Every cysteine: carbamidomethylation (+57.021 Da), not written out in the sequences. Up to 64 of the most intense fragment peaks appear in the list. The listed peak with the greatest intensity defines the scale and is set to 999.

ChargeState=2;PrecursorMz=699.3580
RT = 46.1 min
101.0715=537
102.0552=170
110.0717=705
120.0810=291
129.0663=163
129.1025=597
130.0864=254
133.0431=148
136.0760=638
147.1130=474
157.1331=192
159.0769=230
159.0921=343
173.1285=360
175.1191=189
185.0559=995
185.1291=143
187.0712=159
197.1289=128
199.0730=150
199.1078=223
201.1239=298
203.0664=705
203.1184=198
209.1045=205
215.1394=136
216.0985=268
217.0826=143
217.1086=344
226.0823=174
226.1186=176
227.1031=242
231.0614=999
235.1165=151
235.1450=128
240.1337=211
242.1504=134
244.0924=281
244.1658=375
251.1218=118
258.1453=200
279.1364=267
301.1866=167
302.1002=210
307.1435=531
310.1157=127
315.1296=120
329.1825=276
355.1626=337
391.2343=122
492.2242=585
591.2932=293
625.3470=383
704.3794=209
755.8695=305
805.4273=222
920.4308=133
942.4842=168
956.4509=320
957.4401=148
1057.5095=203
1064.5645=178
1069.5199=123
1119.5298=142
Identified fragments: immonium E = 102.0552 | immonium H = 110.0717 | immonium F = 120.0810 | y1-H2O = 129.1025 | y1-NH3 = 130.0864 | y1 = 147.1130 | a2 = 173.1285 | b2 = 201.1239 | internal SGA = 216.0985 | b3-H2O = 240.1337 | internal GAL = 242.1504 | y2 = 244.1658 | b3 = 258.1453 | a4 = 301.1866 | b4 = 329.1825 | y3 = 391.2343 | y5 = 625.3470 | y8 = 956.4509
Matches:
#1 LSGALSEDPHFPK, 99%
Mods: none | Elemental formula: C63H96N16O20 | Theoretical neutral mass: 1396.6987 Da | Precursor error: +2.0 ppm | Intensity explained: 31% | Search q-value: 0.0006 | Precursor neutral mass: 1396.701 Da | Stretches of unproven order: L1-S2, S6-D8, P9-H10
Further peaks fit a co-eluting peptide: DDADWAHGDSSQPEQVDHTLVGQCK/4 at m/z 699.56, with b2 = 231.0614 | b3 = 302.1002 | y2 = 307.1435 | y4 = 492.2242 | y5 = 591.2932 | y6 = 704.3794 | y7 = 805.4273 | y8 = 942.4842 | y9 = 1057.5095

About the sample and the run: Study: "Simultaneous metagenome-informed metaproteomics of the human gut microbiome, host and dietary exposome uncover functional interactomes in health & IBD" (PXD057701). Species in the dataset: Homo sapiens and Mus musculus. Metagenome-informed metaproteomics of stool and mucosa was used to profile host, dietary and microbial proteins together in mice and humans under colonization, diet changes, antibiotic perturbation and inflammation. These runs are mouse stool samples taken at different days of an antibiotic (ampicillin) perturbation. Cleavage enzyme: trypsin. Ion dissociation was performed by HCD.